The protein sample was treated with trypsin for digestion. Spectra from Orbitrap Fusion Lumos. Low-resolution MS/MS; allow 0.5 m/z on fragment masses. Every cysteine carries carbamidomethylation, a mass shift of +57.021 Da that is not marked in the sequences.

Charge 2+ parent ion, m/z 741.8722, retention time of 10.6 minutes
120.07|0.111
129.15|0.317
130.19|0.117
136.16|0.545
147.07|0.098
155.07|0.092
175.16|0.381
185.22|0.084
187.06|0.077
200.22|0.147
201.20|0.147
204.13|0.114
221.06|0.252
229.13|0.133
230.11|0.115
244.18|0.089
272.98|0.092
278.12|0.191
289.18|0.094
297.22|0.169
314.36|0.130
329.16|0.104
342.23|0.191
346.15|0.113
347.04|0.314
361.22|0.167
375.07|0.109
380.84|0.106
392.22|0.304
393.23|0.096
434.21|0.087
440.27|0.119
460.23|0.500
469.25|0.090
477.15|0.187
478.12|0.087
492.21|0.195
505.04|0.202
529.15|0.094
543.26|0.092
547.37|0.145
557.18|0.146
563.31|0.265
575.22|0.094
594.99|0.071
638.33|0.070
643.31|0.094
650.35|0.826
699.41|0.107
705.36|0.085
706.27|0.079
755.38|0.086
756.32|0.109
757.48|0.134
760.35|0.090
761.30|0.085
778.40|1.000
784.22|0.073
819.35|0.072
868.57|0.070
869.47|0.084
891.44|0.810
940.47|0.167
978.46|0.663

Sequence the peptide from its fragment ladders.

The uncharged mass of the precursor at m/z 741.8722 (2+) is 1481.730 Da.

y ions, from the C-terminus, starting at water plus a proton (19.018):
y1 175.16: +156.14 = R
y? 361.22: +186.06 = a gap consistent with W, or A + D, or E + G, or S + V
y? 492.21: +130.99 = M
y? 563.31: +71.10 = A
y? 650.35: +87.04 = S
y? 778.40: +128.05 = K/Q
y? 891.44: +113.04 = L/I
y? 978.46: +87.02 = S
Remainder from the last y ion to MH+: 504.28 = an open gap

Beginning at a proton (1.007), read the b ions from the N-terminus:
b2 221.06: +220.05 = a gap consistent with G + Y
b3 278.12: +57.06 = G
b4 392.22: +114.10 = N
b? 705.36: +313.14 = an open gap

The complement of y 978.46 lies 113.06 from b 392.22: L/I

Sequence with mass gaps: (220.05 Da)GNLSL(K/Q)SAM(186.06 Da)R. L is written for L/I.

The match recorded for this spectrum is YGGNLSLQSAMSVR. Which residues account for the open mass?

The gap of 220.05 is YG, calculated 220.085.
The gap of 186.06 is SV, calculated 186.100.
Whole peptide: calculated 1481.730 Da, measured 1481.730.

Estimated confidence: near certain, 99%
Fragment annotation: 175.16 y1 | 361.22 y3 | 492.21 y4 | 563.31 y5 | 650.35 y6 | 778.40 y7 | 891.44 y8 | 978.46 y9 | 221.06 b2 | 278.12 b3 | 392.22 b4 | 705.36 b7 | 760.35 y7-H2O | 375.07 b4-NH3 | 575.22 b6-NH3 | 477.15 a5 | 393.23 b4 iso1